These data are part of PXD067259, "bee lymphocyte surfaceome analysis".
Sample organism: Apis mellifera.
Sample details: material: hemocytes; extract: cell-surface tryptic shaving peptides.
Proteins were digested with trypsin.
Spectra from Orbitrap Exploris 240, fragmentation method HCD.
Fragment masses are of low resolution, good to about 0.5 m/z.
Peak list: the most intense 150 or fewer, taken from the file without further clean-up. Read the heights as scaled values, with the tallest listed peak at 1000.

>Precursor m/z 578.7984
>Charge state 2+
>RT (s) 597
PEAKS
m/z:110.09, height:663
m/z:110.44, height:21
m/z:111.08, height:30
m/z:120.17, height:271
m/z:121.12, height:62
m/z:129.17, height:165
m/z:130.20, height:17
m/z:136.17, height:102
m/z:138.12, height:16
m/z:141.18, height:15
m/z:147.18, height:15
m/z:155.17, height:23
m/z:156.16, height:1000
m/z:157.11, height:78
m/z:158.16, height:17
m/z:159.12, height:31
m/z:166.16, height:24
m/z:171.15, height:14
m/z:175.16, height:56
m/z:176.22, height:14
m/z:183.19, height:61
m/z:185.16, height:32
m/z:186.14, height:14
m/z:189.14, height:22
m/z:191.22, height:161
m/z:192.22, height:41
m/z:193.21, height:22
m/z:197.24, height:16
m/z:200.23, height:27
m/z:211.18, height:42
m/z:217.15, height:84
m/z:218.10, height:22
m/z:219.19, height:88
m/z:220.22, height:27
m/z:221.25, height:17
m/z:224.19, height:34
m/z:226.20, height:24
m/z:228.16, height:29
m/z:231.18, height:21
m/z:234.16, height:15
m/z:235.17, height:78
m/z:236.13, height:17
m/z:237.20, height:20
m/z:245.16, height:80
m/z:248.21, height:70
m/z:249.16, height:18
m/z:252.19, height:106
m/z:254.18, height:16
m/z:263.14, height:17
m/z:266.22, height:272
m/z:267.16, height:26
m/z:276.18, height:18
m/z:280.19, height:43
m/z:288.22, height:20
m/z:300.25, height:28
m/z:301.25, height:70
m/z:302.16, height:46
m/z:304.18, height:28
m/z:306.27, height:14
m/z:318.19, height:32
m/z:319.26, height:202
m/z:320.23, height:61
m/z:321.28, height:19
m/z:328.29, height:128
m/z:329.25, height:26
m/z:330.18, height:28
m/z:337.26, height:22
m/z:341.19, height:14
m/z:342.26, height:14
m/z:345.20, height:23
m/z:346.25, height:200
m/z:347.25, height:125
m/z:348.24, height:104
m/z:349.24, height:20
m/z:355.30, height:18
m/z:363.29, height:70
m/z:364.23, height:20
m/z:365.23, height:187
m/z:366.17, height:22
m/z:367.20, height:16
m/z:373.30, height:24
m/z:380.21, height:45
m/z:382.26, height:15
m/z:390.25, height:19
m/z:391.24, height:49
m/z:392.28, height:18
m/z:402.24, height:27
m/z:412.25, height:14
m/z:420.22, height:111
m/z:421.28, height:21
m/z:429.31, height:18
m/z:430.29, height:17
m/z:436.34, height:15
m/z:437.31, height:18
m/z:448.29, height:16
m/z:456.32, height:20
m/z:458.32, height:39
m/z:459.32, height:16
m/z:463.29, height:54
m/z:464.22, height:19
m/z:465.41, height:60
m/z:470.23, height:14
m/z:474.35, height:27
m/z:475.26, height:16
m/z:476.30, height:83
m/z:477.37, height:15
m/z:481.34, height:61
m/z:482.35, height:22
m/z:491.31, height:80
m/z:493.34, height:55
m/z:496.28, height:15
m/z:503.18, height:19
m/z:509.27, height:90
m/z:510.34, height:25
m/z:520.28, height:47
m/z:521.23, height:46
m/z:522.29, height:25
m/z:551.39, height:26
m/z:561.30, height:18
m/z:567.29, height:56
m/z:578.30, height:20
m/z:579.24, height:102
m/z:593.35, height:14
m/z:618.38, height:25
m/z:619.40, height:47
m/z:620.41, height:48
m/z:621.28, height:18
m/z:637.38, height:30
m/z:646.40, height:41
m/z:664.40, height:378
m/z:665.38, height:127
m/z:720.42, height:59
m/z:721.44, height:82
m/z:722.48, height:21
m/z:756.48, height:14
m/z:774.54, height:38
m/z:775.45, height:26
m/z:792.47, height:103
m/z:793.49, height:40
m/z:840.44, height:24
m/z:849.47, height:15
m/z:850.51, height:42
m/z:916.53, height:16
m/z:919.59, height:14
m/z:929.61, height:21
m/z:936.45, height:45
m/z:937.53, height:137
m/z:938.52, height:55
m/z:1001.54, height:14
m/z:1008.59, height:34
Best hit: LNHKPFTYH (99%)
Modified residues: none; Calculated mass: 1155.5825 Da; Mass error: -0.2 ppm; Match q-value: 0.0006; Protein: Hexamerin 70b (Hex70b, Q6J4Q1); Precursor neutral mass: 1155.582 Da; Cleavage: one end was not made by the enzyme; Order not shown by the fragments: L1-N2
Peak annotations: 110.09 -> imm(H) | 120.17 -> imm(F) | 136.17 -> imm(Y) | 156.16 -> y1 | 200.23 -> a2 | 211.18 -> b2-NH3 | 228.16 -> b2 | 319.26 -> y2 | 337.26 -> a3 | 365.23 -> b3 | 366.17 -> b3 M+1 | 402.24 -> y3-H2O | 420.22 -> y3 | 421.28 -> y3 M+1 | 476.30 -> b4-NH3 | 477.37 -> b4-NH3 M+1 | 493.34 -> b4 | 567.29 -> y4 | 646.40 -> y5-H2O | 664.40 -> y5 | 665.38 -> y5 M+1 | 720.42 -> b6-NH3 | 774.54 -> y6-H2O | 792.47 -> y6 | 793.49 -> y6 M+1 | 929.61 -> y7